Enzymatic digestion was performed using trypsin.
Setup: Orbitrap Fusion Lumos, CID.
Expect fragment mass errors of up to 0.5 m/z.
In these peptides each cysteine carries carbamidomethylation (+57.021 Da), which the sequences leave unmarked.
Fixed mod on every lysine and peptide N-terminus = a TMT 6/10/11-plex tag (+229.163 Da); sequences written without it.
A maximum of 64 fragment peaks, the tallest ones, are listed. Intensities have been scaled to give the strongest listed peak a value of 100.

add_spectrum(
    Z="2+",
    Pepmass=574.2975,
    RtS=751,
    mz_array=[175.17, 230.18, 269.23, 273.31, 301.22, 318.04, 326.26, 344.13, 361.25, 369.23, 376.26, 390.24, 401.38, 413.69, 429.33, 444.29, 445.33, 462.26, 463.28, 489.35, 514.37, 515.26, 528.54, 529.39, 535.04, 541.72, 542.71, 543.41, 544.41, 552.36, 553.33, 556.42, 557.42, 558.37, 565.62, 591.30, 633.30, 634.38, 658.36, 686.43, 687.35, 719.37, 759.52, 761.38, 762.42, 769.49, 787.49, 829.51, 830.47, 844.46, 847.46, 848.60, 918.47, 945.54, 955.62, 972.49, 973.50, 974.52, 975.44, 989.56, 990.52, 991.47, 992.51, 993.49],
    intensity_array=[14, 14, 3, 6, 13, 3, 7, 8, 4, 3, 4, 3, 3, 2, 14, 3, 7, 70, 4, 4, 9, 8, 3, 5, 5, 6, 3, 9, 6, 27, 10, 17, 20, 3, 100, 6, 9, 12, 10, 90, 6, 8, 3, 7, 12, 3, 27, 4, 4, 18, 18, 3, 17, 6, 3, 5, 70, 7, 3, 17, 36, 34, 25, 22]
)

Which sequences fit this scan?
AQQETGER
Probability correct: 99%

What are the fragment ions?
y1 at 175.17 | a1 at 273.31 | b1 at 301.22 | y3-17 at 344.13 | y3 at 361.25 | a2 at 401.38 | b2 at 429.33 | y4-18 at 444.29 | y4-17 at 445.33 | y4 at 462.26 | y4 13C at 463.28 | a3 at 529.39 | b3 at 557.42 | b3 13C at 558.37 | p-18^2 at 565.62 | y5 at 591.30 | b4 at 686.43 | b4 13C at 687.35 | y6 at 719.37 | b5-18 at 769.49 | b5 at 787.49 | y7-18 at 829.51 | y7-17 at 830.47 | b6 at 844.46 | y7 at 847.46 | y7 13C at 848.60 | a7 at 945.54 | b7-18 at 955.62 | b7 at 973.50 | b7 13C at 974.52

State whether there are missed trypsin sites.
The peptide contains none.

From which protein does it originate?
Ankyrin repeat and LEM domain-containing protein 2 (ANKLE2, Q86XL3), residues 612 to 619.